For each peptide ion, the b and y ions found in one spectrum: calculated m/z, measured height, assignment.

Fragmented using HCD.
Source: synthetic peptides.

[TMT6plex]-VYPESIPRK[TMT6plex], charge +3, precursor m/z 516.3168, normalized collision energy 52
picco 315.218: 6 <y3^2> | picco 329.239: 100 <b1> |
picco 371.760: 1 <y4^2> | picco 376.276: 52 <y1> |
picco 415.276: 5 <y5^2> | picco 492.302: 79 <b2> |
picco 528.324: 4 <y7^2> | picco 589.355: 2 <b3> |
picco 609.856: 2 <y8^2> | picco 629.430: 4 <y3> |
picco 718.397: 14 <b4> | picco 805.429: 5 <b5> |
picco 829.546: 2 <y5> | picco 958.588: 1 <y6> |
picco 1055.641: 4 <y7> | picco 1218.704: 1 <y8>

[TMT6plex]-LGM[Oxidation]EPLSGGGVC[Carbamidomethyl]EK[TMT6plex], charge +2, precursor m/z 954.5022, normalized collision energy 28
picco 343.254: 100 <b1> | picco 376.276: 100 <y1> |
picco 400.276: 25 <b2> | picco 547.311: 25 <b3> |
picco 665.349: 50 <y3> | picco 676.354: 100 <b4> |
picco 935.482: 50 <y7> | picco 1022.514: 25 <y8> |
picco 1232.651: 75 <y10>

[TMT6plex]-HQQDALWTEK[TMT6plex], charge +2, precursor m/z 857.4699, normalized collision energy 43
picco 367.229: 91 <b1> | picco 376.276: 67 <y1> |
picco 495.288: 37 <b2> | picco 505.318: 30 <y2> |
picco 606.366: 25 <y3> | picco 623.346: 20 <b3> |
picco 738.373: 100 <b4> | picco 792.445: 31 <y4> |
picco 809.410: 43 <b5> | picco 922.494: 17 <b6> |
picco 976.567: 15 <y6>

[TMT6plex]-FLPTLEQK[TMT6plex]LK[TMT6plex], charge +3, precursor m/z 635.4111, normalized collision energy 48
picco 376.276: 29 <y1> | picco 377.239: 100 <b1> |
picco 423.812: 2 <y3^2> | picco 487.842: 4 <y4^2> |
picco 489.360: 17 <y2> | picco 490.323: 35 <b2> |
picco 552.363: 2 <y5^2> | picco 587.375: 1 <b3> |
picco 608.905: 3 <y6^2> | picco 659.429: 3 <y7^2> |
picco 688.423: 5 <b4> | picco 707.955: 12 <y8^2> |
picco 801.507: 4 <b5> | picco 846.618: 3 <y3> |
picco 930.550: 4 <b6> | picco 974.676: 3 <y4> |
picco 1103.719: 2 <y5>

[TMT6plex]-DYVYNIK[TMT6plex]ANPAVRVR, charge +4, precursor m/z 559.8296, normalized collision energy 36
picco 175.119: 49 <y1> | picco 265.182: 2 <y4^2> |
picco 274.187: 10 <y2> | picco 345.197: 100 <b1> |
picco 349.227: 47 <y6^2> | picco 406.248: 4 <y7^2> |
picco 430.288: 5 <y3> | picco 441.767: 6 <y8^2> |
picco 451.628: 5 <y10^3> | picco 489.642: 3 <y11^3> |
picco 508.260: 42 <b2> | picco 529.357: 7 <y4> |
picco 543.997: 6 <y12^3> | picco 577.019: 7 <y13^3> |
picco 600.394: 7 <y5> | picco 607.329: 58 <b3> |
picco 620.396: 13 <y9^2> | picco 631.374: 58 <y14^3> |
picco 655.044: 11 <b13^3> | picco 676.938: 9 <y10^2> |
picco 677.892: 18 <b7^2> | picco 688.067: 10 <b14^3> |
picco 697.447: 26 <y6> | picco 713.411: 15 <b8^2> |
picco 733.959: 9 <y11^2> | picco 770.432: 32 <b9^2> |
picco 811.490: 6 <y7> | picco 815.491: 11 <y12^2> |
picco 865.025: 5 <y13^2> | picco 882.527: 6 <y8> |
picco 884.435: 22 <b5> | picco 997.519: 4 <b6>

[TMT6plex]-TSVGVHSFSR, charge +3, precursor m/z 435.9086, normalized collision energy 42
picco 175.119: 60 <y1> | picco 262.151: 12 <y2> |
picco 317.159: 16 <y5^2> | picco 409.219: 20 <y3> |
picco 418.250: 51 <b2> | picco 496.251: 100 <y4> |
picco 517.318: 19 <b3> | picco 574.340: 70 <b4> |
picco 633.310: 29 <y5> | picco 673.408: 13 <b5> |
picco 732.379: 4 <y6> | picco 789.400: 11 <y7>

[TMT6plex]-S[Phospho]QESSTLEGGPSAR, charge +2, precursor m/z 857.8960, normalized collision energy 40
picco 175.119: 65 <y1> | picco 246.156: 12 <y2> |
picco 333.188: 4 <y3> | picco 397.169: 17 <b1> |
picco 430.241: 17 <y4> | picco 487.262: 13 <y5> |
picco 525.227: 1 <b2> | picco 544.284: 100 <y6> |
picco 654.270: 5 <b3> | picco 673.326: 16 <y7> |
picco 741.302: 2 <b4> | picco 786.410: 14 <y8> |
picco 887.458: 10 <y9> | picco 974.490: 14 <y10> |
picco 1061.522: 25 <y11> | picco 1190.565: 10 <y12> |
picco 1285.551: 1 <b10> | picco 1318.623: 9 <y13>

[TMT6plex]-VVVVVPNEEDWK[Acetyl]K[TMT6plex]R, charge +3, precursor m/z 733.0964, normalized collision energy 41
picco 175.119: 28 <y1> | picco 266.692: 2 <y2^2> |
picco 329.239: 83 <b1> | picco 351.745: 2 <y3^2> |
picco 428.307: 76 <b2> | picco 444.784: 65 <y4^2> |
picco 502.298: 8 <y5^2> | picco 527.375: 100 <b3> |
picco 532.377: 3 <y2> | picco 566.819: 7 <y6^2> |
picco 626.444: 83 <b4> | picco 631.341: 2 <y7^2> |
picco 688.362: 2 <y8^2> | picco 702.482: 3 <y3> |
picco 725.512: 31 <b5> | picco 736.888: 29 <y9^2> |
picco 786.423: 5 <y10^2> | picco 835.957: 3 <y11^2> |
picco 885.491: 2 <y12^2> | picco 888.562: 23 <y4> |
picco 935.025: 2 <y13^2> | picco 1003.589: 6 <y5> |
picco 1132.631: 4 <y6> | picco 1261.674: 2 <y7> |
picco 1309.720: 2 <b10> | picco 1375.717: 3 <y8> |
picco 1472.770: 23 <y9> | picco 1571.838: 4 <y10> |
picco 1670.906: 2 <y11>

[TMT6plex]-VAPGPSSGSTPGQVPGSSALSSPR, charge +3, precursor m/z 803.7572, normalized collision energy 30
picco 175.119: 8 <y1> | picco 272.172: 2 <y2> |
picco 329.239: 5 <b1> | picco 359.204: 4 <y3> |
picco 400.276: 14 <b2> | picco 446.236: 4 <y4> |
picco 479.751: 16 <y10^2> | picco 497.328: 1 <b3> |
picco 529.285: 1 <y11^2> | picco 554.350: 11 <b4> |
picco 559.320: 2 <y5> | picco 630.357: 4 <y6> |
picco 670.352: 8 <y14^2> | picco 717.389: 5 <y7> |
picco 738.435: 7 <b6> | picco 804.421: 91 <y8> |
picco 825.467: 5 <b7> | picco 861.442: 8 <y9> |
picco 882.488: 9 <b8> | picco 958.495: 100 <y10> |
picco 969.520: 8 <b9> | picco 1057.564: 13 <y11> |
picco 1070.568: 34 <b10> | picco 1185.622: 2 <y12> |
picco 1224.642: 1 <b12> | picco 1242.644: 4 <y13> |
picco 1339.696: 22 <y14> | picco 1352.701: 5 <b13> |
picco 1451.769: 8 <b14>

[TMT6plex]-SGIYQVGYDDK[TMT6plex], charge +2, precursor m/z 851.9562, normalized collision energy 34
picco 317.202: 20 <b1> | picco 374.224: 20 <b2> |
picco 376.276: 100 <y1> | picco 487.308: 45 <b3> |
picco 491.303: 56 <y2> | picco 606.330: 8 <y3> |
picco 650.371: 27 <b4> | picco 778.430: 46 <b5> |
picco 826.414: 43 <y5> | picco 877.498: 33 <b6> |
picco 925.483: 27 <y6> | picco 934.520: 11 <b7> |
picco 1053.541: 9 <y7> | picco 1212.610: 24 <b9> |
picco 1216.605: 27 <y8> | picco 1327.637: 27 <b10> |
picco 1386.710: 11 <y10>

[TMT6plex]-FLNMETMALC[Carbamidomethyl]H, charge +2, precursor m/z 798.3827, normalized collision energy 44
picco 156.077: 100 <y1> | picco 316.107: 28 <y2> |
picco 377.239: 36 <b1> | picco 429.191: 3 <y3> |
picco 490.323: 24 <b2> | picco 500.229: 2 <y4> |
picco 604.366: 53 <b3> | picco 735.406: 25 <b4> |
picco 864.449: 38 <b5> | picco 965.496: 33 <b6> |
picco 1096.537: 10 <b7> | picco 1167.574: 6 <b8>

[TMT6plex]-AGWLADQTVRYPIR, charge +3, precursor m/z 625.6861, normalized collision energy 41
picco 175.119: 100 <y1> | picco 288.203: 3 <y2> |
picco 301.207: 18 <b1> | picco 352.714: 2 <y5^2> |
picco 358.229: 24 <b2> | picco 385.256: 26 <y3> |
picco 402.248: 2 <y6^2> | picco 452.772: 2 <y7^2> |
picco 516.801: 66 <y8^2> | picco 544.308: 63 <b3> |
picco 548.319: 24 <y4> | picco 574.315: 3 <y9^2> |
picco 609.833: 3 <y10^2> | picco 657.392: 35 <b4> |
picco 664.370: 14 <b10^2> | picco 666.375: 3 <y11^2> |
picco 704.420: 1 <y5> | picco 728.429: 13 <b5> |
picco 745.901: 4 <b11^2> | picco 759.415: 2 <y12^2> |
picco 787.926: 5 <y13^2> | picco 794.428: 5 <b12^2> |
picco 843.456: 25 <b6> | picco 850.970: 5 <b13^2> |
picco 971.515: 3 <b7> | picco 1032.595: 2 <y8> |
picco 1072.562: 2 <b8>